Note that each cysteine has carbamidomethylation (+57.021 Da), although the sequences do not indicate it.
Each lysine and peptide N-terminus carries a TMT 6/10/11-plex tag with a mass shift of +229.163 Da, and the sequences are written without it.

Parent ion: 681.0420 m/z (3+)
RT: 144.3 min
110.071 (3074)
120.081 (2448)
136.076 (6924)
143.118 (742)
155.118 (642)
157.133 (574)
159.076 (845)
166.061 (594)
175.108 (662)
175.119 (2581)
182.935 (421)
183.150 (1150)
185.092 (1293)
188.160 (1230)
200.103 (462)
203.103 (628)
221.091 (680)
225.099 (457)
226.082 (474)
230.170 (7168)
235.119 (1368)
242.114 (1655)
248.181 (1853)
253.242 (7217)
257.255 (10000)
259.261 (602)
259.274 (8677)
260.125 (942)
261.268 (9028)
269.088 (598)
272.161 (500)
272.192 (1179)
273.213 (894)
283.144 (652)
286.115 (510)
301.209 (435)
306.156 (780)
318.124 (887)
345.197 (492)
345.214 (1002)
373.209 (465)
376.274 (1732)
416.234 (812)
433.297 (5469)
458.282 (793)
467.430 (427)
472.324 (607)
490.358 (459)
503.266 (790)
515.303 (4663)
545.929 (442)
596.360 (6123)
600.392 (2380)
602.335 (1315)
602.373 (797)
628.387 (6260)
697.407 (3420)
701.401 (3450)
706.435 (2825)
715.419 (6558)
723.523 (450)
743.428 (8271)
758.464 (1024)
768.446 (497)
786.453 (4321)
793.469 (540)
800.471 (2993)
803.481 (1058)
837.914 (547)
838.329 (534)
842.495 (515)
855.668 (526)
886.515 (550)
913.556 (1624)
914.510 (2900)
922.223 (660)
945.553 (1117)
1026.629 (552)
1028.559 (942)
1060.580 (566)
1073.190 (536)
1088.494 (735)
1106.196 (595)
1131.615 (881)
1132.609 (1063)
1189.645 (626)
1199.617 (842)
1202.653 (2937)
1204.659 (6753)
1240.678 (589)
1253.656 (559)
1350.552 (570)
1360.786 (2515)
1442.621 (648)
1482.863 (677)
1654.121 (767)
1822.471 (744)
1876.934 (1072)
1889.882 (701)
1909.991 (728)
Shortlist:
1. DLGLSAQNNGVFYGK - very high
Elemental formula: C86[13C]8H147N21[15N]2O27; Mass error: -0.2 ppm; Share of listed intensity explained: 40%; Bond coverage: 13 of 14
Peaks accounted for: F immonium = 120.08 | Y immonium = 136.08 | tag ion = 230.17 | int(LSA) = 272.16 | int(NNG) = 286.12 | b1 = 345.20 | y1 = 376.27 | y2 = 433.30 | b2 = 458.28 | b3 = 515.30 | y3 = 596.36 | a4 = 600.39 | b4 = 628.39 | b5-H2O = 697.41 | b5 = 715.42 | y4 = 743.43 | a6 = 758.46 | b6-H2O = 768.45 | b6 = 786.45 | y5 = 842.50 | a7 = 886.52 | b7 = 914.51 | b8 = 1028.56 | b10 = 1199.62

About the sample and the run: Sample organism: Mytilus galloprovincialis. Recorded for this sample: run type: fraction series; material: gills; mixed conditions: control, solvent control (acetone) and TDCPP 10 µg/L at 7 and 28 days; extract: high pH reversed-phase peptide fraction; fraction: fraction 6. Protein cleavage by trypsin. Mass spectrometer used: LTQ Orbitrap Elite.